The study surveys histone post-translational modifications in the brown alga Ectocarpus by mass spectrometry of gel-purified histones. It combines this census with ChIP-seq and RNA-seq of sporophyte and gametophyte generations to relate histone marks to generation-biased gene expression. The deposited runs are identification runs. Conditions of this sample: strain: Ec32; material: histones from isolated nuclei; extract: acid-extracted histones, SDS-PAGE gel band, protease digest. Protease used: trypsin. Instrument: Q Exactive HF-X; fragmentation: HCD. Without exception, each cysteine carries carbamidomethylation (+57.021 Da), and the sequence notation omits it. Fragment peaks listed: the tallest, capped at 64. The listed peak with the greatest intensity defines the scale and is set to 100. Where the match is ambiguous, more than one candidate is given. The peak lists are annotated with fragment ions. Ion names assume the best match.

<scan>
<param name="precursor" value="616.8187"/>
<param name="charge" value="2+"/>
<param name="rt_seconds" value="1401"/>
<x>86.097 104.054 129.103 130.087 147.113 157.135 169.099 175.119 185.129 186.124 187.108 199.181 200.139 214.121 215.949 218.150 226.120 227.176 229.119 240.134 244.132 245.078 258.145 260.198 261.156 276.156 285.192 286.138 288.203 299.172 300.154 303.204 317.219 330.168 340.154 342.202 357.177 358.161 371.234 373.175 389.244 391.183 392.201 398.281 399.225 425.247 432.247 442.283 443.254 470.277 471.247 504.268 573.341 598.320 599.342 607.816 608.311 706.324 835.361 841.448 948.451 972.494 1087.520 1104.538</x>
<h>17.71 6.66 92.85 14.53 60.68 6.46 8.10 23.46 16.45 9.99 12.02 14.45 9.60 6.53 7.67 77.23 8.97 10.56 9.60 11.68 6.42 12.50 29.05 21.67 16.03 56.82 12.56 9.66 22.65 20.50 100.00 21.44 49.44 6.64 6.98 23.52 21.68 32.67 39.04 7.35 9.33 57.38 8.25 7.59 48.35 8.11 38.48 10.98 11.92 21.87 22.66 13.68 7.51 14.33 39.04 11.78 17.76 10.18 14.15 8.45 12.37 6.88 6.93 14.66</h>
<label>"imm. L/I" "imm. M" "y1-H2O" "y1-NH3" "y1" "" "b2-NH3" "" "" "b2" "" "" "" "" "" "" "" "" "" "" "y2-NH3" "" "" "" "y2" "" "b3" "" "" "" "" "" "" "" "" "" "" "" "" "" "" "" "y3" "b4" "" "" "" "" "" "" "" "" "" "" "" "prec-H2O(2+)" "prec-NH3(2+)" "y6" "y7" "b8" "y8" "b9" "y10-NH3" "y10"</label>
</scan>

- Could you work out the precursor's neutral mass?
  Neutral mass = 2 × (m/z − 1.00728) = 1231.623 Da.

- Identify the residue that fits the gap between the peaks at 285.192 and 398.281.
  The gap equals 113.089 and corresponds to leucine or isoleucine (L/I), which has a residue mass of 113.084.

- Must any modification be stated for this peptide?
  No modifications to list.

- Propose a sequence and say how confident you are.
  KGVIEGQEMNK
Chance of being right: 0.99

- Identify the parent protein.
  PSII 6.1 kDa protein (Esi_0476_0011, D7G2H7), residues 117 to 127.

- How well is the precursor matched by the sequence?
  That is an error of -0.2 ppm, since the calculated m/z is 616.8188.